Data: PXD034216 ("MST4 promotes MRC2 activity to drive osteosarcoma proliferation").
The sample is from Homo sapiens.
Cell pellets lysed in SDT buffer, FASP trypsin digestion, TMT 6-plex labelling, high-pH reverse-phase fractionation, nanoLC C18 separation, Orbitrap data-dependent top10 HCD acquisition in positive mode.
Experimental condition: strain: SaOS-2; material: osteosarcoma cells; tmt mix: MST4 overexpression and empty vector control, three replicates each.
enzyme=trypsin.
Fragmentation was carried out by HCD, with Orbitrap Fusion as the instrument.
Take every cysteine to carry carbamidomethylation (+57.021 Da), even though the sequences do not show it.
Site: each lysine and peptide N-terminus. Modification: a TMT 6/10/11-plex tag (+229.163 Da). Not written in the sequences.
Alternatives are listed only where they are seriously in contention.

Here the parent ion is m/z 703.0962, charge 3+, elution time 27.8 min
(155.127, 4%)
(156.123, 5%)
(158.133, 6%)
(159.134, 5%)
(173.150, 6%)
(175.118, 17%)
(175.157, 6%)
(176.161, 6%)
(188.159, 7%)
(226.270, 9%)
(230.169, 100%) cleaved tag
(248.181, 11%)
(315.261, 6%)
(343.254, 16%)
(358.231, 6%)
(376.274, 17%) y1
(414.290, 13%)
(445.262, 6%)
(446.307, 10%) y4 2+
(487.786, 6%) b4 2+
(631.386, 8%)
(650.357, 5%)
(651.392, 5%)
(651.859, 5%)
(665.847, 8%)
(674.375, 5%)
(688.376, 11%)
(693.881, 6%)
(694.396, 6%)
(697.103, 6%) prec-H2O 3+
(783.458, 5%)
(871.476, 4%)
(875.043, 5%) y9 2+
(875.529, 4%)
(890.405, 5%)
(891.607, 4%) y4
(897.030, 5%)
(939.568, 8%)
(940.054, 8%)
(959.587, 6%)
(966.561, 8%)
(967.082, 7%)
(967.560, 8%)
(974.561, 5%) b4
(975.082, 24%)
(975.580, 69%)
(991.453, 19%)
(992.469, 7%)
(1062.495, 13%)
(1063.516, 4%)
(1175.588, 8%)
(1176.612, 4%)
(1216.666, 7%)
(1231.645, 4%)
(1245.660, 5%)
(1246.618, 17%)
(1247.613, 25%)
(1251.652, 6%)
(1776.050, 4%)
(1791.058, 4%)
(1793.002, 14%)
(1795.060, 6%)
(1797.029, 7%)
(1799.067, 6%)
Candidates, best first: {"EKEELETGKK": 0.90}
Formula: C82[13C]16H167N17[15N]4O28
Error: -1.9 ppm
Cleavages seen: 4 of 9
Measured neutral mass: 2106.267 Da
Order not fixed by the main ion series: K2-E4, L5-E6, T7-K9